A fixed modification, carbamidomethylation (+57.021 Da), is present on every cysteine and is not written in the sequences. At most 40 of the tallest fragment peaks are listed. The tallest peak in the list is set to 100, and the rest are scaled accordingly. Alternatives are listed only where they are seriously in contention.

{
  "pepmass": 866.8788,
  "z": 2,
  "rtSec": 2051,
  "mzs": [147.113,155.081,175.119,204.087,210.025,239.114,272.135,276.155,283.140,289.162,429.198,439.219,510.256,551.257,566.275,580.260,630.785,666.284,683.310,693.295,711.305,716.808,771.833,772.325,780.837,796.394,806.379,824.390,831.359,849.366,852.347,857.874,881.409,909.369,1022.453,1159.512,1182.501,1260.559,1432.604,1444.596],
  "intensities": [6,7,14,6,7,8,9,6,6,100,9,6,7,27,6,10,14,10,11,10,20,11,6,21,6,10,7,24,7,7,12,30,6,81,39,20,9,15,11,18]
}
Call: ATQGDTHLGGEDFDNR
Assignment confidence: almost certain
Also possible: none
Modified residues: none
Calculated mass: 1731.7449 Da
Intensity explained: 91%
Cleavages seen: 12 of 15
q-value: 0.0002
Source protein: Heat shock protein 70 (PLOB_00036274, A0ABN8P469)
Species: Porites lobata
Measured neutral mass: 1731.743 Da
Stretches of unproven order: G4-D5, G10-E11, F13-D14
Ion assignments: 155.081 b2-H2O, 175.119 y1, 239.114 internal TH, 272.135 y2-NH3, 283.140 b3-H2O, 289.162 y2, 551.257 y4, 580.260 y10++, 630.785 y11++, 666.284 y5, 683.310 a7, 693.295 b7-H2O, 711.305 b7, 716.808 y13++, 771.833 y14-H2O++, 772.325 y14-NH3++, 780.837 y14++, 796.394 a8, 806.379 b8-H2O, 824.390 b8, 831.359 y15++, 852.347 y7, 857.874 prec-H2O++, 881.409 b9, 909.369 y8, 1022.453 y9, 1159.512 y10, 1182.501 b12, 1260.559 y11, 1432.604 y13, 1444.596 b14

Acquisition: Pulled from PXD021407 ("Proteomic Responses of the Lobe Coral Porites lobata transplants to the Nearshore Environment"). In terms of species, the sample is from Porites lobata. Sample conditions: material: coral fragment; extract: host S9 post-mitochondrial protein fraction, tryptic digest. The peptides result from digestion with trypsin. The fragmentation method was HCD, and the measurements were made on Q Exactive.